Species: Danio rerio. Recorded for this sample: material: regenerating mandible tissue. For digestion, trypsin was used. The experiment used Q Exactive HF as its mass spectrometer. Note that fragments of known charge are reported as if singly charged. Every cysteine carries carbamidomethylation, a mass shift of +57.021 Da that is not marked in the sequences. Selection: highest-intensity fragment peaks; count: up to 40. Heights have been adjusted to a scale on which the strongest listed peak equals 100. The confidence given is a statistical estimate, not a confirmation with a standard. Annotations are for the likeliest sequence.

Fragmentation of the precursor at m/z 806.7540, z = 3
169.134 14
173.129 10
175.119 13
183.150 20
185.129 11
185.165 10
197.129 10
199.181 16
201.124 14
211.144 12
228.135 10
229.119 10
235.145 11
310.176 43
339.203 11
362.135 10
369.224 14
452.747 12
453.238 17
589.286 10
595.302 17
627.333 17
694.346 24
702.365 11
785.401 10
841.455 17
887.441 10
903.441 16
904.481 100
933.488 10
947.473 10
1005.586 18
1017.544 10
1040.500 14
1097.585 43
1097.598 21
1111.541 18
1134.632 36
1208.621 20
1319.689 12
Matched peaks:
904.481	y_8+
694.346	y_6+
627.333	int(PITSEV)
903.441	b_8+
1319.689	y_12+
452.747	y_8++
702.365	b_6+
589.286	b_5+
887.441	y_8-NH3+
Leading candidate: AMICIISNPVNSTIPITSEVMK
Posterior probability: 90%
Mods: only the fixed ones | Formula: C104H180N26O33S3 | Monoisotopic mass: 2417.2368 Da | Share of listed intensity explained: 30% | Cleavages seen: 6 of 21 | Protein's organism: Danio rerio | Specificity: one end was not made by the enzyme